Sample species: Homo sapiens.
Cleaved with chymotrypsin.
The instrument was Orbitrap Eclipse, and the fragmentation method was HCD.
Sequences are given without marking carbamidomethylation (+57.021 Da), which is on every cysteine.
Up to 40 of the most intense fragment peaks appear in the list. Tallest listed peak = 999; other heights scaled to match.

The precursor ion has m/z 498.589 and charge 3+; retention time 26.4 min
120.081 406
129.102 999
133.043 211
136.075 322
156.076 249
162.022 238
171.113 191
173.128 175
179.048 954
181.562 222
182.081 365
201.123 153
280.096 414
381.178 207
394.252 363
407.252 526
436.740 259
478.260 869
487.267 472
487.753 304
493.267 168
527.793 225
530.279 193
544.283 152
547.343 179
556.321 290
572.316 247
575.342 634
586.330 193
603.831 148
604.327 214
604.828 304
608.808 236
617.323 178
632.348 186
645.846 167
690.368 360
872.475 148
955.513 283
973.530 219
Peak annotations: immonium C(cam) at 133.043, internal VA at 171.113, internal TV-CO at 173.128, y1 at 179.048, internal TV at 201.123, y2 at 280.096, b3 at 407.252, b8++ at 436.740, b9-H2O++ at 478.260, b9++ at 487.267, b10-H2O++ at 527.793, a5 at 547.343, b11++ at 572.316, b5 at 575.342, b8 at 872.475, b9-H2O at 955.513, b9 at 973.530
Peptide: RLHPAPEATVAATC
P(correct): 0.99
Mods: only the fixed ones; Matched intensity: 49%; Backbone bonds with an ion: 7 of 13; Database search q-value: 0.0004; Organism: Homo sapiens; Precursor neutral mass: 1492.745 Da; Peptide ends: one end was not made by the enzyme